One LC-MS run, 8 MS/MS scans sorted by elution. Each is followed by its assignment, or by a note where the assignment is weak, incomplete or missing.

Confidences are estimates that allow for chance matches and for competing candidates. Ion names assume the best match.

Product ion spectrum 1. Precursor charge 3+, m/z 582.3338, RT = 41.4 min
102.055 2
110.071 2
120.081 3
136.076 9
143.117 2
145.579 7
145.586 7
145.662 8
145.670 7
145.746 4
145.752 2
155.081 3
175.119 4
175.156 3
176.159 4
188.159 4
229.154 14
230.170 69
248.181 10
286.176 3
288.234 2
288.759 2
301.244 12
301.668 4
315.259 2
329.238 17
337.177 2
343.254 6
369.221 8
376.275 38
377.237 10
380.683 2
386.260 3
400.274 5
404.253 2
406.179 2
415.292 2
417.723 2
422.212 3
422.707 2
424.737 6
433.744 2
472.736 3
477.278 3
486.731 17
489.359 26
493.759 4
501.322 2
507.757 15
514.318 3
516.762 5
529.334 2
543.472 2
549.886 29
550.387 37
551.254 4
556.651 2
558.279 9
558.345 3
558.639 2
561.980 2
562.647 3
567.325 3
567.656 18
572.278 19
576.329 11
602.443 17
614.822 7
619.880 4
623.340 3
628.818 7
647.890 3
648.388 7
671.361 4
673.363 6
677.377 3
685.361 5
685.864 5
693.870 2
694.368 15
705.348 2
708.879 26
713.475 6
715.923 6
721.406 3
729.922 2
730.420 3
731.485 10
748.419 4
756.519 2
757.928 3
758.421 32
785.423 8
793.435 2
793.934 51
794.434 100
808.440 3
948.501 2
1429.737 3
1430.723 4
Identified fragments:
376.275 → y1 +K[TMT6plex]
489.359 → y2 +L
602.443 → y3 +I
731.485 → y4 +E
477.278 → y6++ +AE[Cation:Na]
673.363 → y10++
708.879 → y11++ +A
329.238 → b1 +[TMT6plex]-V
400.274 → b2 +A
501.322 → b3 +T
558.345 → b4 +G
721.406 → b5 +Y
713.475 → y4-H2O
301.244 → a1
576.329 → prec-H2O+++
102.055 → immonium E
136.076 → immonium Y
230.170 → intact tag
Peptide: [TMT6plex]-VATGYAAEEILK[TMT6plex] + a sodium ion in place of a proton (+21.982 Da) (site open) (0.90)
From protein: Universal stress protein (DQK91_14600, A0A6P1ZEU8)
Position in protein: 89-100

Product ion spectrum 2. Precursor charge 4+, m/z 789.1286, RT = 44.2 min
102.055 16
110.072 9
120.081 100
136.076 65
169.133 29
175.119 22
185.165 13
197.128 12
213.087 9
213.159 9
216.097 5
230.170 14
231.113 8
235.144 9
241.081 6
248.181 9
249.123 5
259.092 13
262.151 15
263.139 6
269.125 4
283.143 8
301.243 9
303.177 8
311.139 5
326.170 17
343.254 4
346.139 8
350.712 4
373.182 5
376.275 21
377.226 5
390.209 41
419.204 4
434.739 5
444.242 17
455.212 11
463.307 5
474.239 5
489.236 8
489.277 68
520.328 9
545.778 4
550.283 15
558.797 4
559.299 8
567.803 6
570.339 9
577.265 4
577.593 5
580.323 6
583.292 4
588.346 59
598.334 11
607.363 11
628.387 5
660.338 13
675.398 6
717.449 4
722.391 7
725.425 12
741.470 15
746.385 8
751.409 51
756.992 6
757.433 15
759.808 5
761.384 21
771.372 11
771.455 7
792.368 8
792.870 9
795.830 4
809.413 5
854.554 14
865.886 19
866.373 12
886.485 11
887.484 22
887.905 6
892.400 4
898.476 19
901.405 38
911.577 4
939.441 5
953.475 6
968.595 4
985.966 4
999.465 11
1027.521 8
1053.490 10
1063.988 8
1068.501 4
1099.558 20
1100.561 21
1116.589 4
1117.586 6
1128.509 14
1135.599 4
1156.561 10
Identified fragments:
175.119 → y1 +R
303.177 → y2 +Q
390.209 → y3 +S
489.277 → y4 +V
588.346 → y5 +V
751.409 → y6 +Y
898.476 → y7 +F
1027.521 → y8 +E
1156.561 → y9 +E
213.159 → b2 +LV
598.334 → b5 +FTH
1099.558 → b10
550.283 → b10++
792.368 → b14++
865.886 → b15++ +M[Oxidation]
577.593 → b15+++
901.405 → b16++ +A
999.465 → b18++ +PV
1063.988 → b19++ +E
1128.509 → b20++ +E
373.182 → y3-NH3
570.339 → y5-H2O
580.323 → b5-H2O
892.400 → b16-H2O++
185.165 → a2
169.133 → int. PV-CO
197.128 → int. PV
216.097 → int. SQ
231.113 → int. FT-H2O
235.144 → int. YV-CO
241.081 → int. EE-H2O
249.123 → int. FT
259.092 → int. EE
263.139 → int. YV
283.143 → int. FY-CO
311.139 → int. FY
326.170 → int. PVE
455.212 → int. PVEE
102.055 → immonium E
110.072 → immonium H
120.081 → immonium F
136.076 → immonium Y
792.870 → b14++ isotope
1100.561 → b10 isotope
Peptide: LVFTHPFEAGHTMDM[Oxidation]APVEEFYVVSQR (0.90); or LVFTHPFEAGHTM[Oxidation]DMAPVEEFYVVSQR (0.05)
The doubt is over which residue is modified.
Monoisotopic mass: 3152.4736 Da
Precursor mass error: +3.7 ppm
Intensity explained: 65%
Backbone bonds with an ion: 15 of 26
From protein: DUF4198 domain-containing protein (DQK91_18590, A0A6P1ZCS2)
Position in protein: 42-68

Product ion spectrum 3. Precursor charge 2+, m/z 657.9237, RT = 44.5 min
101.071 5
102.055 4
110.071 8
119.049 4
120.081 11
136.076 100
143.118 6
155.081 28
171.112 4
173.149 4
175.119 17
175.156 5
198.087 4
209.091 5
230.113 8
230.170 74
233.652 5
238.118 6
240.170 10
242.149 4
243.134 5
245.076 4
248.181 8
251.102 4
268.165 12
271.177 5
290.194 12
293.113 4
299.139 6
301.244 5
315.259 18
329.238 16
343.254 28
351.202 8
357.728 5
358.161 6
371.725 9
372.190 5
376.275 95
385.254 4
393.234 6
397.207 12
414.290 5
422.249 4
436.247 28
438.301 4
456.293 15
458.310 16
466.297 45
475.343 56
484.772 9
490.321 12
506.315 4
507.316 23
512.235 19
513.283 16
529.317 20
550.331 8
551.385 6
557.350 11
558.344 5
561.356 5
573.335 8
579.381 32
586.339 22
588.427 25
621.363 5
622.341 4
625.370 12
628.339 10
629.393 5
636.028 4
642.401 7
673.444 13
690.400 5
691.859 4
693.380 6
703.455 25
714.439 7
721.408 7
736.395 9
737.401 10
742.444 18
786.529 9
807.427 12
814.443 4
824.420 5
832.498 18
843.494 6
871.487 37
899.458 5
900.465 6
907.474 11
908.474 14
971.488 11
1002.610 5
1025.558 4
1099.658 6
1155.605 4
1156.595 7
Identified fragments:
376.275 → y1 +K[TMT6plex]
673.444 → y4 +PSL
786.529 → y5 +L
343.254 → b1 +[TMT6plex]-L
414.290 → b2 +A
529.317 → b3 +N[Deamidated]
642.401 → b4 +L
385.254 → y5-NH3++
625.370 → b4-NH3
315.259 → a1
230.170 → intact tag
Peptide: [TMT6plex]-LAN[Deamidated]LPSLK[TMT6plex] (0.98)
Monoisotopic mass: 1313.8324 Da
Precursor mass error: +0.3 ppm
Intensity explained: 22%
Backbone bonds with an ion: 5 of 7

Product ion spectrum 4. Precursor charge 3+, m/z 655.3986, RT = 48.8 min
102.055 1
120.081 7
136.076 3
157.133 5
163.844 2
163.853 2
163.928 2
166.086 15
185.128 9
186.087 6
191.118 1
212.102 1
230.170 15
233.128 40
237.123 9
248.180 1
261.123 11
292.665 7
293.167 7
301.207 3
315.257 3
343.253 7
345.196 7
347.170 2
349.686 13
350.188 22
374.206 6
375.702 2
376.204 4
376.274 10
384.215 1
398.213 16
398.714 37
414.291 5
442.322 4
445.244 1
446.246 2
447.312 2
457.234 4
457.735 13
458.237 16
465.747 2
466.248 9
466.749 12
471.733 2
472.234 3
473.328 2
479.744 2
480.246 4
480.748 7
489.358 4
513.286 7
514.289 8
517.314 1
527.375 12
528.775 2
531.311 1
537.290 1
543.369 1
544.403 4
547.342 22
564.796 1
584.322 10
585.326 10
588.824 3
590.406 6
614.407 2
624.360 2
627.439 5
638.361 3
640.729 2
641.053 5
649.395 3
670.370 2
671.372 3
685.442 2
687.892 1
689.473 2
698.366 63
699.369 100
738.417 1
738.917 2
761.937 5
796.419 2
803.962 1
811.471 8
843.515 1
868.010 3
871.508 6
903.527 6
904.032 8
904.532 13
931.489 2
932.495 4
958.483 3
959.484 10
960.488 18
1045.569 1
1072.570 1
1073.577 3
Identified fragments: no ion series assigned
Peptide: none found

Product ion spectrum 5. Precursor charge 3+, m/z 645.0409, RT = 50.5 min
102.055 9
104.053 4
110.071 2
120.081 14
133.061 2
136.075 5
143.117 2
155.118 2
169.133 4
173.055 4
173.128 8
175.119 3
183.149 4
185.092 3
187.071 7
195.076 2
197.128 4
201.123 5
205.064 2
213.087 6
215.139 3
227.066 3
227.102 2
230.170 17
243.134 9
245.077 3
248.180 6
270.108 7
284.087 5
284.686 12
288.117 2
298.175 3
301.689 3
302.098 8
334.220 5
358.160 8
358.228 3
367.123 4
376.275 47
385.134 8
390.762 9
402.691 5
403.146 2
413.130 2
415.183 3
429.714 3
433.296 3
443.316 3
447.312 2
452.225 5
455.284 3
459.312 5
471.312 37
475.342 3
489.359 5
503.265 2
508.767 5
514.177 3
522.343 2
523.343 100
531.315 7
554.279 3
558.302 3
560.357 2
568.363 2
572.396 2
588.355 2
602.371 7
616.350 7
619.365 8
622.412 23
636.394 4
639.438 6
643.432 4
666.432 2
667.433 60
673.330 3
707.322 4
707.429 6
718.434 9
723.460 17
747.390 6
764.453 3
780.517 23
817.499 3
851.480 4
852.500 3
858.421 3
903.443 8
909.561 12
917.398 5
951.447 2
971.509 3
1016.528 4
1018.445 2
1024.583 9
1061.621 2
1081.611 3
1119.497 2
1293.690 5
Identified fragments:
376.275 → y1 +K[TMT6plex]
523.343 → y2 +F
622.412 → y3 +V
723.460 → y4 +T
852.500 → y5 +E
358.228 → b2 +[TMT6plex]-AG
471.312 → b3 +L
568.363 → b4 +P
667.433 → b5 +V
780.517 → b6 +L
909.561 → b7 +E
1024.583 → b8 +D
1081.611 → b9 +G
1293.690 → b11-H2O
443.316 → a3
639.438 → a5
169.133 → int. PV-CO
173.055 → int. DG
173.128 → int. TV-CO
187.071 → int. GE
197.128 → int. PV
201.123 → int. TV
215.139 → int. LE-CO
227.066 → int. ED-H2O
243.134 → int. LE
245.077 → int. ED
270.108 → int. GET-H2O
284.087 → int. EDG-H2O
288.117 → int. GET
302.098 → int. EDG
358.160 → int. LED
403.146 → int. DGET
415.183 → int. LEDG
554.279 → int. PVLED
102.055 → immonium E
120.081 → immonium F
230.170 → intact tag
Peptide: [TMT6plex]-AGLPVLEDGETVFK[TMT6plex] (0.99)
Monoisotopic mass: 1932.0974 Da
Precursor mass error: +1.8 ppm
Intensity explained: 65%
Backbone bonds with an ion: 12 of 13
Specificity: one end was not made by the enzyme

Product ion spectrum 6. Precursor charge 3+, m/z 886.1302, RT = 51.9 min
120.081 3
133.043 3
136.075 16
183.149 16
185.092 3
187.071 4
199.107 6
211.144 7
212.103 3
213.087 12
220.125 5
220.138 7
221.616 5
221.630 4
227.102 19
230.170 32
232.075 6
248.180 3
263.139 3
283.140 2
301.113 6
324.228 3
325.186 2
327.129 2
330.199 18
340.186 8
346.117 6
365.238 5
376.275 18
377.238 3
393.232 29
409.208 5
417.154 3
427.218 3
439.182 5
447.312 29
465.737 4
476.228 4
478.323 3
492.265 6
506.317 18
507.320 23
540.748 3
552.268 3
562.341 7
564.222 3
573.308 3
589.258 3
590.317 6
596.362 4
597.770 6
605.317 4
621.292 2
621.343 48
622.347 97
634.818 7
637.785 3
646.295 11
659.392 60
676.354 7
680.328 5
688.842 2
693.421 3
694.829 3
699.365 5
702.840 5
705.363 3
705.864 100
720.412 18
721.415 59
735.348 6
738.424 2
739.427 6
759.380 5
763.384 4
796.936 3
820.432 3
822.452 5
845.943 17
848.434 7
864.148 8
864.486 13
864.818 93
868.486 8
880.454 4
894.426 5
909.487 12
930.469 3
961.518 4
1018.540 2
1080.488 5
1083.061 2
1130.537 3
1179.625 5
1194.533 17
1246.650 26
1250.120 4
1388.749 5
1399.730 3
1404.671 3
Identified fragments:
376.275 → y1 +K[TMT6plex]
1388.749 → y11
763.384 → y12++ +D[Cation:Na]
1083.061 → y18++
377.238 → b1 +[TMT6plex]-F
492.265 → b2 +D
735.348 → b4 +NE
848.434 → b5 +I
961.518 → b6 +I
1018.540 → b7 +G
573.308 → y8-H2O++
880.454 → prec-NH3+++
120.081 → immonium F
230.170 → intact tag
Peptide: [TMT6plex]-FDNEIIGIDPGAGIMQQTEK[TMT6plex] with a sodium ion in place of a proton (+21.982 Da); the site is not settled (0.40)

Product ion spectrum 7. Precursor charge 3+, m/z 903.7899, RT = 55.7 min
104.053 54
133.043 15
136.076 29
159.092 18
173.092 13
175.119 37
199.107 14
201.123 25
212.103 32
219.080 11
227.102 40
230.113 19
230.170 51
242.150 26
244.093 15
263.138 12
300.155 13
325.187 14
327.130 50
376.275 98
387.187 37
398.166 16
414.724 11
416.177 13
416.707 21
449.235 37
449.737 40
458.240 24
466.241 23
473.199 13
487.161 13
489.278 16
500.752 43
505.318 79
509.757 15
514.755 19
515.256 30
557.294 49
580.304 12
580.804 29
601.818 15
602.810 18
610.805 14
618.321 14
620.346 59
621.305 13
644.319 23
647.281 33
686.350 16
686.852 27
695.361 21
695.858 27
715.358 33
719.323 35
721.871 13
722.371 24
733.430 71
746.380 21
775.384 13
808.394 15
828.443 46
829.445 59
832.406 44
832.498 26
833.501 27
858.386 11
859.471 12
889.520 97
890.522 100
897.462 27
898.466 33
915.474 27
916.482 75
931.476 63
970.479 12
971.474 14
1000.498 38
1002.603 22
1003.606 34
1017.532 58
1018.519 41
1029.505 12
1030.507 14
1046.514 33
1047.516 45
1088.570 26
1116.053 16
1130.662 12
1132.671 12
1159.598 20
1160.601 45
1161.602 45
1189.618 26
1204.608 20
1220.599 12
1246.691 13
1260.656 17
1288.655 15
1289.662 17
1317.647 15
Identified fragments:
175.119 → y1 +R
489.278 → y4 +NTV
618.321 → y5 +E
746.380 → y6 +Q
859.471 → y7 +L
916.482 → y8 +G
1017.532 → y9 +T
1088.570 → y10 +A
1189.618 → y11 +T
1260.656 → y12 +A
719.323 → b4
832.406 → b5 +L
931.476 → b6 +V
1317.647 → b10
898.466 → y8-H2O
449.737 → y8-H2O++
500.752 → y9-NH3++
1000.498 → b7-H2O
1289.662 → a10
212.103 → int. ATG-H2O
230.113 → int. ATG
300.155 → int. IAD
387.187 → int. SIAD
473.199 → int. QENT
104.053 → immonium M
230.170 → intact tag
Peptide: [TMT6plex]-MDNELVSIADMATATGLQENTVR via the M+1 peak (0.99)
Monoisotopic mass: 2707.3360 Da
Intensity explained: 29%
Backbone bonds with an ion: 14 of 22

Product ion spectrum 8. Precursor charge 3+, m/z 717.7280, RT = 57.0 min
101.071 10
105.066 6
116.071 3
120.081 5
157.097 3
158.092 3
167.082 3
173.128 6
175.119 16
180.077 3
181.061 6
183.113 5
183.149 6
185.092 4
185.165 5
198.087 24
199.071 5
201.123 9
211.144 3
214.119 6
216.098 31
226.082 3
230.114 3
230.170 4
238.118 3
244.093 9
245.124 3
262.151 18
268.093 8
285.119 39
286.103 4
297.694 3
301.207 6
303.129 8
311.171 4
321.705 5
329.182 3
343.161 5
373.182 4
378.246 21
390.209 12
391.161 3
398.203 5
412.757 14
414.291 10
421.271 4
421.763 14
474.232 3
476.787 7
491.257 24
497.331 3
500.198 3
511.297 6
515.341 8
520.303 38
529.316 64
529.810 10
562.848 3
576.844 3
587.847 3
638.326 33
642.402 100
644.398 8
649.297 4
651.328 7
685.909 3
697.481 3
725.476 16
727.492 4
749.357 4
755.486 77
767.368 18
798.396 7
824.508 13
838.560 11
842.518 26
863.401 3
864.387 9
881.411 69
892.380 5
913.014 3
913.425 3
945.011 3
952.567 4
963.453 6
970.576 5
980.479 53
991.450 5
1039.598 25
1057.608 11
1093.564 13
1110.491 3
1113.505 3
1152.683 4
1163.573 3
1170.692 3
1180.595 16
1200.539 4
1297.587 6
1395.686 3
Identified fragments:
175.119 → y1 +R
262.151 → y2 +S
390.209 → y3 +Q
491.257 → y4 +T
638.326 → y5 +F
767.368 → y6 +E
881.411 → y7 +N
980.479 → y8 +V
1093.564 → y9 +L
1180.595 → y10 +S
1395.686 → y12 +SQ
301.207 → b1 +[TMT6plex]-A
414.291 → b2 +I
529.316 → b3 +D
642.402 → b4 +L
755.486 → b5 +L
842.518 → b6 +S
970.576 → b7 +Q
1057.608 → b8 +S
1170.692 → b9 +L
158.092 → y1-NH3
245.124 → y2-NH3
373.182 → y3-NH3
474.232 → y4-NH3
749.357 → y6-H2O
863.401 → y7-H2O
864.387 → y7-NH3
963.453 → y8-NH3
1163.573 → y10-NH3
824.508 → b6-H2O
952.567 → b7-H2O
1039.598 → b8-H2O
1152.683 → b9-H2O
727.492 → a5
173.128 → int. LS-CO
183.113 → int. LS-H2O
198.087 → int. SQ-H2O
201.123 → int. LS
214.119 → int. VN
216.098 → int. SQ
226.082 → int. NE-H2O
230.114 → int. TQ
244.093 → int. NE
285.119 → int. SQS-H2O
303.129 → int. SQS
311.171 → int. LSQ-H2O
329.182 → int. LSQ
343.161 → int. VNE
391.161 → int. NEF
101.071 → immonium Q
120.081 → immonium F
230.170 → intact tag
Peptide: [TMT6plex]-AIDLLSQSLVNEFTQSR via the M+1 peak (0.99)
Monoisotopic mass: 2149.1582 Da
Intensity explained: 74%
Backbone bonds with an ion: 16 of 16

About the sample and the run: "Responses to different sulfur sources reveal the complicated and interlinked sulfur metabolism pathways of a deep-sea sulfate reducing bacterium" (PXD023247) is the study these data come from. Material from Oceanidesulfovibrio marinus was analysed. Experimental condition: run type: fraction series; strain: CS1; material: cells. Digested with trypsin. The instrument in this experiment was Q Exactive Plus; ions were fragmented by HCD.